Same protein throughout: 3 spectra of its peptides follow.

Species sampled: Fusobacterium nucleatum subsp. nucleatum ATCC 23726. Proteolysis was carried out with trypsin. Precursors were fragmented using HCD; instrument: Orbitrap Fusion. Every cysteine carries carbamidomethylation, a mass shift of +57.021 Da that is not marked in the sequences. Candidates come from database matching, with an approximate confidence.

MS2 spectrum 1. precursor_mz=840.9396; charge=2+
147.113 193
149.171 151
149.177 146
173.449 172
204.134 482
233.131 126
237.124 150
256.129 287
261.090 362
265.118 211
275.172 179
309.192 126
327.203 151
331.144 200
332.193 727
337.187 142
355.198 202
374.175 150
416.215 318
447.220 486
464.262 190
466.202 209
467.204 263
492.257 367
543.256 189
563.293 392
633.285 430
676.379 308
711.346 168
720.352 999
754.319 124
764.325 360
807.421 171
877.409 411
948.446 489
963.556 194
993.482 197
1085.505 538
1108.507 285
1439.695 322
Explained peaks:
mz,ion
147.11,y1+
204.13,y2+
256.13,internal-PGT
275.17,y3+
332.19,y4+
355.20,internal-PGTV
447.22,y5+
492.26,internal-PGTVH
543.26,y11++
563.29,internal-PGTVHA
633.29,y7+
711.35,y15-H2O++
720.35,y15++
764.33,y8+
877.41,y9+
948.45,y10+
1085.51,y11+
1439.70,y15+
Candidate: LKPGTVHALMGEN(deam)GAGK (prob. 0.99)

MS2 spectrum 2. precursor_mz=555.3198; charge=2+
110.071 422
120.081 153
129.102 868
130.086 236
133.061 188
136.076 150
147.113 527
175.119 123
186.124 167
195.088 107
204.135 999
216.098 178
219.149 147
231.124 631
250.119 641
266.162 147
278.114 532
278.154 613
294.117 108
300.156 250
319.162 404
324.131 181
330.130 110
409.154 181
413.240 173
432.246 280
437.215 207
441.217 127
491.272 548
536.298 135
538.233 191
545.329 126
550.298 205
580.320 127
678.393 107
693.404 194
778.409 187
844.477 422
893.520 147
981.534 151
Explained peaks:
mz,ion
110.07,Imm-H
129.10,y1-H2O+
130.09,y1-NH3+
147.11,y1+
186.12,y2-H2O+
204.14,y2+
266.16,b2+
300.16,internal-GEI
319.16,y3+
324.13,internal-HGE
413.24,internal-GEII
432.25,y4+
437.22,internal-HGEI
491.27,y9++
545.33,y5+
678.39,b6+
844.48,y8+
981.53,y9+
Candidate: KHGEIILN(deam)GK (prob. 0.99)

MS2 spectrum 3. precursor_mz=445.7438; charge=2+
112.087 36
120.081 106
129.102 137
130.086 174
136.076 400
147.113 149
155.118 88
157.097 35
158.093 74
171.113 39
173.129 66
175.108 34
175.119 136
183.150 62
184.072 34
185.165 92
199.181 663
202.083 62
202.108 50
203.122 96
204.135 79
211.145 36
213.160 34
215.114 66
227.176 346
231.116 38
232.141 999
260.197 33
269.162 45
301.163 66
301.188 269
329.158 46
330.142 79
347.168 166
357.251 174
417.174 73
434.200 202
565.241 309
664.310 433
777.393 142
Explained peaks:
mz,ion
112.09,Imm-R-NH3
158.09,y1-NH3+
175.12,y1+
185.17,internal-LV-CO
199.18,a2+
203.12,internal-VM-CO
213.16,internal-LV
215.11,y2-NH3+
227.18,b2+
231.12,internal-VM
232.14,y2+
329.16,y3-H2O+
330.14,y3-NH3+
347.17,y3+
417.17,y4-NH3+
434.20,y4+
565.24,y5+
664.31,y6+
777.39,y7+
Candidate: ILVMSN(deam)GR (prob. 0.99)

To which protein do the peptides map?
Galactose/methyl galactoside import ATP-binding protein MglA (mglA, Q8REE1).

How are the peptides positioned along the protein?
LKPGTVHALMGENGAGK (30-46), KHGEIILNGK (310-319), ILVMSNGR (470-477).

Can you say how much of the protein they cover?
35 of its 500 residues (7%).